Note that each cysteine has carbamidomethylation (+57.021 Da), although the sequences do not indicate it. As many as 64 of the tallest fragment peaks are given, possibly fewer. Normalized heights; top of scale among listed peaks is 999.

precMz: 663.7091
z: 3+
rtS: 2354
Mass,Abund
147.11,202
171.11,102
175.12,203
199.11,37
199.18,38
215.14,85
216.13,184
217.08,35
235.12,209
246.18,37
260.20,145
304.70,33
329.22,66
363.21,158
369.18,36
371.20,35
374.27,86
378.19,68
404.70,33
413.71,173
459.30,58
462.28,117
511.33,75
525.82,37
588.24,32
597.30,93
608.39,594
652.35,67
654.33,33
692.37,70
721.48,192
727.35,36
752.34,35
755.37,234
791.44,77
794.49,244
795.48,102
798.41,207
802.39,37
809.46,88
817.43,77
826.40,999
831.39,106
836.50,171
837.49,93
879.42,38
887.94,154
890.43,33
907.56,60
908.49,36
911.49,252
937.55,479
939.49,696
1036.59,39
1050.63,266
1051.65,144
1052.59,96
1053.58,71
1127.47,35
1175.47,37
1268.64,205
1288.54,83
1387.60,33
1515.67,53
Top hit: VRDPETGAIITDIPHKVK
Certainty: 0.99
Modified residues: none
Chemical formula: C88H149N25O27
Calculated monoisotopic mass: 1988.1055 Da
Mass error: -0.0 ppm
Explained intensity: 67%
From protein: Uncharacterized protein (DPMN_037781, A0A9D4ME16)
Residues: 81-98
Taxon: Dreissena polymorpha
Order taken from the database: V1-E5, T6-G7
Peak assignments: y_1 at 147.11 | internal IT at 215.14 | internal TD at 217.08 | internal PH at 235.12 | y_2 at 246.18 | y_5++ at 304.70 | internal PHK at 363.21 | b_7-H2O++ at 369.18 | y_3 at 374.27 | b_7++ at 378.19 | b_8-H2O++ at 404.70 | b_8++ at 413.71 | internal PHKV at 462.28 | y_4 at 511.33 | y_9++ at 525.82 | b_5 at 597.30 | y_5 at 608.39 | y_6 at 721.48 | b_7 at 755.37 | a_8 at 798.41 | b_8 at 826.40 | y_7 at 836.50 | a_9 at 911.49 | y_8 at 937.55 | b_9 at 939.49 | y_9 at 1050.63 | b_12 at 1268.64

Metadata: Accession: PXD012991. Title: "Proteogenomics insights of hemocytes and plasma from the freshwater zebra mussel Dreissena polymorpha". Source organism: Dreissena polymorpha. Proteins were subjected to digestion with trypsin. Which instrument? Q Exactive.